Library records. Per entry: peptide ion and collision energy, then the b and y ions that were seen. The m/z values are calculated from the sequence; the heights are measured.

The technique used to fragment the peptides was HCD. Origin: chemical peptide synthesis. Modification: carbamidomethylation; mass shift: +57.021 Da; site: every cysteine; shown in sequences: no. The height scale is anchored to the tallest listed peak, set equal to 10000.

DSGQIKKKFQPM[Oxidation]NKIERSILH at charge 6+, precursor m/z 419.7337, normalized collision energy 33
867.505 (180) <y7>
754.421 (248) <y6>
677.369 (632) <y11++>
671.719 (177) <y16+++>
629.351 (413) <b11++>
629.021 (306) <y15+++>
628.843 (131) <y10++>
625.378 (128) <y5>
586.322 (276) <y14+++>
555.325 (650) <y9++>
498.303 (486) <y8++>
469.277 (239) <y4>
451.915 (1688) <y11+++>
443.261 (258) <b8++>
434.256 (2424) <y7++>
419.903 (153) <b11+++>
419.564 (160) <y10+++>
387.552 (98) <b10+++>
379.214 (117) <b7++>
377.714 (1300) <y6++>
370.552 (173) <y9+++>
332.538 (164) <y8+++>
313.193 (396) <y5++>
289.840 (133) <y7+++>
269.161 (825) <y2>
203.066 (440) <b2>
156.077 (10000) <y1>

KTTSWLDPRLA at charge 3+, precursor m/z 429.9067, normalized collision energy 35
832.420 (30) <b7>
717.393 (106) <b6>
684.404 (143) <y6>
604.309 (1281) <b5>
571.320 (507) <y5>
543.291 (63) <b9++>
456.293 (10000) <y4>
418.230 (385) <b4>
359.240 (256) <y3>
359.200 (54) <b6++>
331.198 (156) <b3>
302.658 (172) <b5++>
286.164 (84) <y5++>
230.150 (138) <b2>
228.650 (767) <y4++>
203.139 (152) <y2>

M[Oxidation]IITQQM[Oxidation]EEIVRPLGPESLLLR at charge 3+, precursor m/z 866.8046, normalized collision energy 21
1348.649 (486) <b11>
1169.644 (5688) <y20++>
1113.102 (10000) <y19++>
1094.657 (458) <y10>
1062.578 (1825) <y18++>
998.548 (2188) <y17++>
934.519 (870) <y16++>
752.879 (972) <b12++>
731.959 (727) <y13++>
731.376 (466) <b6>
675.417 (488) <y12++>
625.883 (1614) <y11++>
603.317 (567) <b5>
475.258 (735) <b4>
374.211 (4194) <b3>
261.127 (2455) <b2>
175.119 (356) <y1>

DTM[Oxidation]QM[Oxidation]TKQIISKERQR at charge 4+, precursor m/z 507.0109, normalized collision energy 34
996.412 (129) <b8>
831.459 (242) <y13++>
767.430 (908) <y12++>
719.357 (2205) <b12++>
693.912 (1759) <y11++>
643.389 (1196) <y10++>
637.336 (536) <y15+++>
603.654 (8843) <y14+++>
588.321 (219) <y4>
579.341 (9512) <y9++>
554.642 (3269) <y13+++>
515.312 (8379) <y8++>
511.956 (2976) <y12+++>
462.944 (1630) <y11+++>
459.279 (5122) <y3>
458.770 (10000) <y7++>
429.261 (1431) <y10+++>
402.228 (3801) <y6++>
386.563 (233) <y9+++>
364.117 (502) <b3>
358.712 (321) <y5++>
343.877 (293) <y8+++>
306.182 (227) <y7+++>
303.178 (382) <y2>
294.664 (187) <y4++>
230.143 (1885) <y3++>
217.082 (7124) <b2>
175.119 (4648) <y1>

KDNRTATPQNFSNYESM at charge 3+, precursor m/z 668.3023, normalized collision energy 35
1012.517 (900) <b9>
819.387 (2047) <b14++>
787.406 (2041) <b7>
737.855 (3200) <b13++>
686.358 (1155) <b6>
680.834 (1480) <b12++>
637.318 (2053) <b11++>
615.321 (1014) <b5>
563.784 (2548) <b10++>
506.762 (1286) <b9++>
394.206 (562) <b7++>
244.129 (864) <b2>
237.090 (10000) <y2>
150.058 (9119) <y1>

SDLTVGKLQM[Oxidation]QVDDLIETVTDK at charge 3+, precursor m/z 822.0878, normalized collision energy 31
1247.637 (1974) <y11>
1148.568 (7500) <y10>
1089.561 (2059) <b10>
1075.057 (7124) <y19++>
1033.541 (2715) <y9>
1024.533 (5708) <y18++>
974.998 (10000) <y17++>
805.430 (5566) <y7>
773.875 (2233) <b14++>
692.346 (5527) <y6>
609.313 (1320) <b11++>
563.304 (3794) <y5>
545.284 (2006) <b10++>
516.266 (1392) <b5>
462.256 (2808) <y4>
417.198 (4294) <b4>
363.187 (4583) <y3>
316.150 (5029) <b3>
203.066 (3447) <b2>
147.113 (4131) <y1>

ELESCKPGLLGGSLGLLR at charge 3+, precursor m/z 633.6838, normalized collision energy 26
1152.710 (1576) <y12>
1127.577 (98) <b10>
1055.657 (162) <y11>
1014.492 (527) <b9>
885.552 (1505) <y9>
828.959 (7544) <y16++>
772.468 (10000) <y8>
764.437 (5933) <y15++>
720.921 (1729) <y14++>
715.446 (2581) <y7>
658.425 (1143) <y6>
640.906 (1689) <y13++>
576.859 (718) <y12++>
571.393 (1477) <y5>
564.292 (119) <b10++>
507.750 (138) <b9++>
459.209 (80) <b4>
458.309 (4265) <y4>
443.279 (1063) <y9++>
401.287 (298) <y3>
386.737 (169) <y8++>
372.177 (408) <b3>
358.227 (94) <y7++>
329.716 (160) <y6++>
288.203 (392) <y2>
286.200 (257) <y5++>
243.134 (2037) <b2>
175.119 (518) <y1>

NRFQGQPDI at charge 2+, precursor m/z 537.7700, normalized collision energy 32
943.438 (1848) <b8>
731.358 (10000) <b6>
603.300 (996) <b5>
546.278 (1547) <b4>
418.220 (593) <b3>
344.182 (6543) <y3>
302.154 (609) <b5++>
271.151 (834) <b2>
247.129 (1177) <y2>
132.102 (1124) <y1>

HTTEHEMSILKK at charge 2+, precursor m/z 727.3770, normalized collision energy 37
1215.640 (1963) <y10>
1066.462 (1697) <b9>
953.378 (3110) <b8>
735.306 (2498) <b6>
658.848 (1887) <y11++>
477.193 (4600) <b8++>
469.204 (2025) <b4>
433.677 (2466) <b7++>
368.156 (4624) <b6++>
275.208 (6235) <y2>
239.114 (10000) <b2>
147.113 (5532) <y1>